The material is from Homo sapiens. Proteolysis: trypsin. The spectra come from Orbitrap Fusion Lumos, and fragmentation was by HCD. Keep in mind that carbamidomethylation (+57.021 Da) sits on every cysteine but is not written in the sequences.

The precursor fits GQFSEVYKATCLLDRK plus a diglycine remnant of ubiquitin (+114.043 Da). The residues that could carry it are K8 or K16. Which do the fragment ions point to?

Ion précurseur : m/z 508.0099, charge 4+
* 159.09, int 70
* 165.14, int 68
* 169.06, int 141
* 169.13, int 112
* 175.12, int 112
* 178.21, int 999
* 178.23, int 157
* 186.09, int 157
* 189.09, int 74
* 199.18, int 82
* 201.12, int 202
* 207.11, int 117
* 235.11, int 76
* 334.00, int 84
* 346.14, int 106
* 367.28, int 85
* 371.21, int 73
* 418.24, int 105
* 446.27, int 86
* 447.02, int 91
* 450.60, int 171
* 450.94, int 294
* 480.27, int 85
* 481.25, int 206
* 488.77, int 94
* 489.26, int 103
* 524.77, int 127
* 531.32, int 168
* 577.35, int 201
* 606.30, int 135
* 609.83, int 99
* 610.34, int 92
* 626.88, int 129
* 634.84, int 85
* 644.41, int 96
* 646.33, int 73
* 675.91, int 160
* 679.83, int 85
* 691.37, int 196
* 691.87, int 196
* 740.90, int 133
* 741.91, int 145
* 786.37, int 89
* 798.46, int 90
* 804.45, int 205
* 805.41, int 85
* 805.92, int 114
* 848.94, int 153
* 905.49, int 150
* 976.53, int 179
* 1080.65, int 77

K8 accounts for y4 at 531.32, y6 at 804.45 and y8 at 976.53, which K16 cannot do. Modification site K8, peptide GQFSEVYK[+114.0429]ATCLLDRK.

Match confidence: very strong
Peak labels: b2-NH3 at 169.06, b2 at 186.09, y3 at 418.24, y8++ at 488.77, y4 at 531.32, y9++ at 609.83, y5 at 644.41, y10++ at 691.37, y10++ iso1 at 691.87, y11++ at 740.90, y6 at 804.45, y12++ at 805.41, y12++ iso1 at 805.92, y13++ at 848.94, y7 at 905.49, y8 at 976.53